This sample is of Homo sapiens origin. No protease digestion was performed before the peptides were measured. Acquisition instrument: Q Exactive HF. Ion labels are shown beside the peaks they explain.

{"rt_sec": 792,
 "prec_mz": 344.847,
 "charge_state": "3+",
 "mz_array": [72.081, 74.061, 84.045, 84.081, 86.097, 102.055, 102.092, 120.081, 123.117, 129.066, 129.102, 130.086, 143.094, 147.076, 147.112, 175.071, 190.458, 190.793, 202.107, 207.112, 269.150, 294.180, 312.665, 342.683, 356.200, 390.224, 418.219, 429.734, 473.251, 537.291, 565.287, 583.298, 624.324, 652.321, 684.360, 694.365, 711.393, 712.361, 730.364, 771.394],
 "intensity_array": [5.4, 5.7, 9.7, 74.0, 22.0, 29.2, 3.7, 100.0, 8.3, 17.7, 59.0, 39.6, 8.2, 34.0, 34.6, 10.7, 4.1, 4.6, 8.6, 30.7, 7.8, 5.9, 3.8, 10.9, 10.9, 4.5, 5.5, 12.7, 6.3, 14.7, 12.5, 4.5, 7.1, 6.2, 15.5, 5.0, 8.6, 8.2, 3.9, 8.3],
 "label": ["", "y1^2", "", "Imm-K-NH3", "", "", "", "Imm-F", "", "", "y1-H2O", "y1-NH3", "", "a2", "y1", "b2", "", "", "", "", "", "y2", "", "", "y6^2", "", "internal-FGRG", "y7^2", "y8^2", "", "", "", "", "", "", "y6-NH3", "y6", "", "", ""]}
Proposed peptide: SSFGRGFFK
Estimated confidence: 0.99
Modifications: none
Elemental formula: C49H69N13O12
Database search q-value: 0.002
Protein's organism: Homo sapiens
Neutral mass: 1031.519 Da
Order taken from the database: G4-F7